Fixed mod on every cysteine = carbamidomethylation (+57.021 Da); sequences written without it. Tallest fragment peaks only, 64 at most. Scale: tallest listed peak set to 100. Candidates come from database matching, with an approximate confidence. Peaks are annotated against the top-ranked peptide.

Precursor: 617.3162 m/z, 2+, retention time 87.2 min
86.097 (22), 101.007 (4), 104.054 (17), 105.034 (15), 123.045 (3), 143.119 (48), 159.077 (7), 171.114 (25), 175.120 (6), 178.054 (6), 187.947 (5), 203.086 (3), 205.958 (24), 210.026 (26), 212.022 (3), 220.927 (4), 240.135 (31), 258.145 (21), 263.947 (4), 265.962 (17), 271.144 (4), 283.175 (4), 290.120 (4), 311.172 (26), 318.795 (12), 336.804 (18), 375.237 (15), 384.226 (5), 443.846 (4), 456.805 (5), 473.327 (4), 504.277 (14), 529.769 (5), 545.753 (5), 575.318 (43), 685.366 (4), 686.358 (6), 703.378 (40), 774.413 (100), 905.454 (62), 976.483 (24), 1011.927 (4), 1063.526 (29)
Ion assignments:
175.120 y1 +R
375.237 y3 +SL
504.277 y4 +E
575.318 y5 +A
703.378 y6 +Q
774.413 y7 +A
905.454 y8 +M
1063.526 y10 +SA
171.114 b2 +GL
258.145 b3 +S
685.366 y6-H2O
240.135 b3-H2O
311.172 b4-H2O
143.119 a2
159.077 int SA
203.086 int AM
271.144 int AQA
290.120 int SAM
86.097 imm(L/I)
104.054 imm(M)
Proposed peptide: GLSAMAQAESLR - very high, 99%
Modifications: none | Elemental formula: C50H88N16O18S | Theoretical neutral mass: 1232.6183 Da | Precursor mass error: -0.4 ppm | Matched intensity: 72% | Cleavages seen: 9 of 11 | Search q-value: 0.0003 | Precursor neutral mass: 1232.618 Da

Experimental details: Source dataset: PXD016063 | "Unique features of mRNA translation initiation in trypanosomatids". Species in the dataset: Leishmania tarentolae and Trypanosoma cruzi strain CL Brener. Digestion: trypsin. The instrument used was Q Exactive.